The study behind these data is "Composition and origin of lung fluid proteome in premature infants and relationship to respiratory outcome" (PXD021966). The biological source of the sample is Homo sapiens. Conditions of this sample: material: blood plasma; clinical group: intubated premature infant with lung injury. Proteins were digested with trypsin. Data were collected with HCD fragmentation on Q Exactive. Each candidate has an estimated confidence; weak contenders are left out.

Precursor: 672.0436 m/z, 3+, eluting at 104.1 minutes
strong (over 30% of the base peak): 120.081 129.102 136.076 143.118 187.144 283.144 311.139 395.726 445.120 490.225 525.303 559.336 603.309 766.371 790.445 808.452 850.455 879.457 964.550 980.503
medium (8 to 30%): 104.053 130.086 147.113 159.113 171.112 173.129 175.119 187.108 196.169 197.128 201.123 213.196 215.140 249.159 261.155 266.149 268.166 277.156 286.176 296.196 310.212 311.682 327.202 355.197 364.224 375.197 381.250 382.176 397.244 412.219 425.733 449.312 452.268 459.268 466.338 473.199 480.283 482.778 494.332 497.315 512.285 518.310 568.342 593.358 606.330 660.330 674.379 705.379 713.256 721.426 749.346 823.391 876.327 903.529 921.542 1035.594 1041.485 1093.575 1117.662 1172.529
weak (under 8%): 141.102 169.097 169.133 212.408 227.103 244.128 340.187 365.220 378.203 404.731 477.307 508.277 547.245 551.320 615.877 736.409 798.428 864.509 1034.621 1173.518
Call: [Carbamidomethyl]-LPSGLPVSLLTLYLDNNK, probability 75%
Marked peaks: [(766.371, "y6"), (136.076, "immonium Y"), (143.118, "a1"), (525.303, "b5"), (603.309, "y5"), (790.445, "b8-H2O"), (980.503, "y8"), (490.225, "y4"), (129.102, "y1-H2O"), (879.457, "y7"), (187.144, "LT-CO internal"), (808.452, "b8"), (721.426, "b7"), (903.529, "b9-H2O"), (375.197, "y3"), (197.128, "PV internal"), (215.140, "LT internal"), (310.212, "LPV internal"), (1117.662, "b11-H2O"), (921.542, "b9"), (147.113, "y1"), (397.244, "LPVS internal"), (187.108, "VS internal"), (261.155, "y2"), (171.112, "b1"), (327.202, "a3"), (249.159, "LY-CO internal"), (277.156, "LY internal"), (130.086, "y1-NH3"), (355.197, "b3"), (159.113, "VS-CO internal"), (173.129, "SL-CO internal"), (201.123, "SL internal"), (749.346, "y6-NH3"), (412.219, "b4"), (473.199, "y4-NH3"), (268.166, "b2"), (244.128, "y2-NH3"), (551.320, "PSGLPV internal"), (378.203, "TLY internal"), (736.409, "y13-H2O^2+"), (169.097, "VS-H2O internal"), (169.133, "PV-CO internal"), (1034.621, "b10")]